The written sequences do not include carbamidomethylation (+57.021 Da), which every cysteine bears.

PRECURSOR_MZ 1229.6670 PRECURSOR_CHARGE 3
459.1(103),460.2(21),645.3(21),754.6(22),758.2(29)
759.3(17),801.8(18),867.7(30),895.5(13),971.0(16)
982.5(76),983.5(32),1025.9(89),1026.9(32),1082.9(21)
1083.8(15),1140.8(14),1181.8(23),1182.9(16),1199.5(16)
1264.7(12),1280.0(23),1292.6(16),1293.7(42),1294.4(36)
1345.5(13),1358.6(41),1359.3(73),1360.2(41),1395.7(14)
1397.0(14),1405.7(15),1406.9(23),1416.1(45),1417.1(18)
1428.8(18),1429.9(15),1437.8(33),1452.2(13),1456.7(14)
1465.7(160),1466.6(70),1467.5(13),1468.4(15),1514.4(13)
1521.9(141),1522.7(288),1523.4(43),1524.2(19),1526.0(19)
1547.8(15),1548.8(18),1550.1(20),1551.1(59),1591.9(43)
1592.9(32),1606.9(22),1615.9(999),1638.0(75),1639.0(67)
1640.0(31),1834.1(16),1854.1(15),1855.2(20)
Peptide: GLVRGTAVIDTGSPISIPVGPGTLGRIMNVIGEPVDE
Confidence: 90%
Competing matches: n/a
Mods: none; Calculated mass: 3685.9713 Da; Mass error: +2.1 ppm; Share of listed intensity explained: 29%; Backbone bonds with an ion: 10 of 36; Organism: Schizosaccharomyces pombe; Precursor neutral mass: 3685.979 Da
What each peak is: y4 at 459.1, y6 at 645.3, y20++ at 1025.9, b8 at 754.6, b9 at 867.7, b10 at 982.5, b15 at 1437.8, b17 at 1638.0, b28++ at 1358.6, b29++ at 1416.1, b30++ at 1465.7, b31++ at 1521.9, b29-H2O++ at 1406.9, y4 M+1 at 460.2, b10 M+1 at 983.5, b17 M+1 at 1639.0

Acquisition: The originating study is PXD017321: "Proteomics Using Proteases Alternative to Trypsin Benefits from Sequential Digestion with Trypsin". The sample was taken from Schizosaccharomyces pombe OY26. Recorded for this sample: strain: oy26; material: whole cell lysate; extract: in-gel digest with GluC. The protein sample was treated with Glu-C for digestion. Spectra were acquired by CID fragmentation; the instrument was LTQ Orbitrap Elite. Low-resolution MS/MS; allow 0.5 m/z on fragment masses.